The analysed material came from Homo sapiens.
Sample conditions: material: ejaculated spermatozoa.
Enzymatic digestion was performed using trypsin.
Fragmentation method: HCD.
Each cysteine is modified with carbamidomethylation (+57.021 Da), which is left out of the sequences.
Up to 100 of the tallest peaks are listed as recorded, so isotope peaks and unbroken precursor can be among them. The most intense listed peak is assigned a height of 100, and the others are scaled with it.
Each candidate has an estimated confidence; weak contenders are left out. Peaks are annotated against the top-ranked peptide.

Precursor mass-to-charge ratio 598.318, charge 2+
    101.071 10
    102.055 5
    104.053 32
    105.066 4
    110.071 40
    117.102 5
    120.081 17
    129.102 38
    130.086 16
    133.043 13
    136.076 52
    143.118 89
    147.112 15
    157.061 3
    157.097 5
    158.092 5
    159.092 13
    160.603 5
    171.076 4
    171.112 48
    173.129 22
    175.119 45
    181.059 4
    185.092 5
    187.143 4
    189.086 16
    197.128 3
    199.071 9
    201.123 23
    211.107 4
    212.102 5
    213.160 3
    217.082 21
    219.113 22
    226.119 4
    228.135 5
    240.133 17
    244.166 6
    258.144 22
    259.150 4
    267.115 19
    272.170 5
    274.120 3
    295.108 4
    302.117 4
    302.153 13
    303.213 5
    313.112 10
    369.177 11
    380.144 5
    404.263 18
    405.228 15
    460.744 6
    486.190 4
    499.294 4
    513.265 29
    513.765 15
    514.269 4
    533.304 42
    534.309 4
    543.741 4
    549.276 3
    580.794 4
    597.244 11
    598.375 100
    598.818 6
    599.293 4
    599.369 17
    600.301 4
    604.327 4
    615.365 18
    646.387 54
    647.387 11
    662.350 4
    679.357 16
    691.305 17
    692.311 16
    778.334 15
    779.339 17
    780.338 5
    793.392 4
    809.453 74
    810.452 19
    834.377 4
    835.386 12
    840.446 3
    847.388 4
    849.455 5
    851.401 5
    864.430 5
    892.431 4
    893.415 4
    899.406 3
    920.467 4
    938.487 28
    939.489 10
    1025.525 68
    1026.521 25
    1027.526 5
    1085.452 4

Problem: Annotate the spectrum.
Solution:
ion	m/z
y(1) +R	175.119
y(2) +K	303.213
y(3) +T	404.263
y(4) +E	533.304
y(5) +L	646.387
y(6) +Y	809.453
y(6) 2+	405.228
y(7) +E	938.487
y(8) +S	1025.525
y(8) 2+	513.265
b(2) +GL	171.112
b(3) +S	258.144
b(8)	893.415
y(1)-NH3	158.092
y(7)-H2O 2+	460.744
b(3)-H2O	240.133
b(4)-H2O	369.177
a(2)	143.118
internal LS-CO	173.129
internal SE-CO	189.086
internal SE-H2O	199.071
internal LS	201.123
internal SE	217.082
internal SEY	380.144
E immonium	102.055
Y immonium	136.076
b(3) isotope	259.150
y(8) 2+ isotope	513.765
y(8) 2+ 2nd isotope	514.269
y(4) isotope	534.309
y(5) isotope	647.387
y(6) isotope	810.452
y(7) isotope	939.489
y(8) isotope	1026.521
y(8) 2nd isotope	1027.526

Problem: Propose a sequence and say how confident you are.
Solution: GLSEYLETKR (secure, 99%)

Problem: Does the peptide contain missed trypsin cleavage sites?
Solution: The missed-cleavage count is 1, with no cut after K9.

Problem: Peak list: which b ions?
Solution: b2, b3 and b8.

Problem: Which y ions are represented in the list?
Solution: y1, y2, y3, y4, y5, y6, y7 and y8.